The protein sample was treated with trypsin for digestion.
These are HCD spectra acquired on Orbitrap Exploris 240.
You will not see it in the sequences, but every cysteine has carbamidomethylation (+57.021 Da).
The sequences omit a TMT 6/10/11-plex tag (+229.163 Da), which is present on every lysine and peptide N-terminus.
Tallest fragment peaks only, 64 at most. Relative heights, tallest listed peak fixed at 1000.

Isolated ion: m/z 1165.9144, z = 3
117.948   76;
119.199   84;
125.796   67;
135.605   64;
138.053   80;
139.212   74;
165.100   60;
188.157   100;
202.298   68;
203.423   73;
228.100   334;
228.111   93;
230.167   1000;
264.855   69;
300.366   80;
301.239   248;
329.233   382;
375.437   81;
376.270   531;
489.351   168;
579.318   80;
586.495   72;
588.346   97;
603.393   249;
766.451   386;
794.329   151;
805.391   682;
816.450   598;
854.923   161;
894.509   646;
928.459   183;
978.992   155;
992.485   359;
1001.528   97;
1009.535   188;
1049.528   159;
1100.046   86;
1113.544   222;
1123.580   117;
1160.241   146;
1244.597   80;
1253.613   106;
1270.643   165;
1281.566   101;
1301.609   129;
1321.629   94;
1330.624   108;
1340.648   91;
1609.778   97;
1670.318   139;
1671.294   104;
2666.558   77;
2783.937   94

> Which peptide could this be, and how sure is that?
VTGTLDANRSSYDVFQLEFNDGAYNIK
Reliability: very strong

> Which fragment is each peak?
{"376.270": "y1", "489.351": "y2", "603.393": "y3", "766.451": "y4", "894.509": "y6", "1009.535": "y7", "1123.580": "y8", "1270.643": "y9", "1340.648": "y21^2+", "329.233": "b1", "588.346": "b4", "816.450": "b6", "1001.528": "b8", "579.318": "b9^2+", "1609.778": "b13", "805.391": "b13^2+", "854.923": "b14^2+", "928.459": "b15^2+", "992.485": "b16^2+", "1113.544": "b18^2+", "1301.609": "b21^2+", "1253.613": "y9-NH3", "301.239": "a1", "1160.241": "p-NH3^3+", "230.167": "tag ion"}

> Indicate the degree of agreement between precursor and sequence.
The theoretical value, m/z 1165.9314, yields a relative error of -14.6 ppm.

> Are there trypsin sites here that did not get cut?
1: after R9.